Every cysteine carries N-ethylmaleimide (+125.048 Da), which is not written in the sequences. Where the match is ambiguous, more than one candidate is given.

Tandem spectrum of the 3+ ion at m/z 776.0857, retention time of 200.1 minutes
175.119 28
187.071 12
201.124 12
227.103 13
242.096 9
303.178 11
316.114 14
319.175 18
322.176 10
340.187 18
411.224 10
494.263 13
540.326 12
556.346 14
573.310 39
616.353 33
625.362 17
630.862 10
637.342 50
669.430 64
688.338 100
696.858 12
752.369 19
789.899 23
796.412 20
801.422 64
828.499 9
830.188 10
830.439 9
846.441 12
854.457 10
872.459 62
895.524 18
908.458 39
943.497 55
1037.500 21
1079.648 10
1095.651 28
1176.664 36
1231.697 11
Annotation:
- y1, 175.119
- y5^2, 319.175
- y5, 637.342
- y6, 752.369
- y8, 908.458
- y9, 1037.500
- b11, 1176.664
Best hit: (pyro)-QLLNKPITLGDIEGVDPDLHR
Confidence: 90%
Calculated monoisotopic mass: 2325.2329 Da; Mass error: +1.0 ppm; Matched intensity: 22%; Bond coverage: 6 of 20; Organism: Drosophila melanogaster; Measured neutral mass: 2325.235 Da; Stretches of unproven order: Q1-D11, G14-V15, P17-H20

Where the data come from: Sample origin: Drosophila melanogaster. Experimental condition: strain: S2R+; material: cells; genotype: control knockdown (lacZ dsRNA). Peptides were generated by digestion with trypsin. Mass spectrometer Q Exactive Plus, fragmentation HCD.